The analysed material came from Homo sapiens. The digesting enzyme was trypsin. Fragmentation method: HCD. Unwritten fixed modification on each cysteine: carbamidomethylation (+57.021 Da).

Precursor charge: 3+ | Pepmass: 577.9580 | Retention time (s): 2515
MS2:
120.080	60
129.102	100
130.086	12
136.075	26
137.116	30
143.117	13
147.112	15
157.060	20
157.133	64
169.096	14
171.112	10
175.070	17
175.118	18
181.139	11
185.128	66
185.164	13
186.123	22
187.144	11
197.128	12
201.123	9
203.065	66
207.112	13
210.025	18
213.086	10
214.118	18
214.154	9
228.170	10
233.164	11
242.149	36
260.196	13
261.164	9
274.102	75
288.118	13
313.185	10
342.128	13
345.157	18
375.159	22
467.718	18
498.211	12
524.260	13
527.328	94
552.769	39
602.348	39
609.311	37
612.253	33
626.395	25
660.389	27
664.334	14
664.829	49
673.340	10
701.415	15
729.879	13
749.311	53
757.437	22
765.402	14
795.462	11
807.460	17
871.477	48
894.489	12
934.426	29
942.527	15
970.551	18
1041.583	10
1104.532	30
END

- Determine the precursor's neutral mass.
  1730.852 Da, calculated as (m/z − 1.00728) × 3.

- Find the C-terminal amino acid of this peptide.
  It is arginine (R).

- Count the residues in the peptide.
  15 residues.

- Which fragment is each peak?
  y1 = 175.118 | y3 = 498.211 | y4 = 612.253 | y5 = 749.311 | y5++ = 375.159 | y7 = 934.426 | y7++ = 467.718 | y8++ = 524.260 | y9 = 1104.532 | y9++ = 552.769 | y10++ = 609.311 | y11++ = 673.340 | y12++ = 729.879 | y13++ = 765.402 | b2 = 203.065 | b3 = 274.102 | y11-NH3++ = 664.829 | a2 = 175.070 | internal ALQ = 313.185 | imm(Y) = 136.075

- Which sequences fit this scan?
  SDALQLGLGKHNYCR
Posterior probability: 99%

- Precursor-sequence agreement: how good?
  With a calculated m/z of 577.9580, the error comes to 0.0 ppm.

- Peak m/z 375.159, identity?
  m/z 375.159: y5++, the last 5 residues (HNYCR), charge 2+.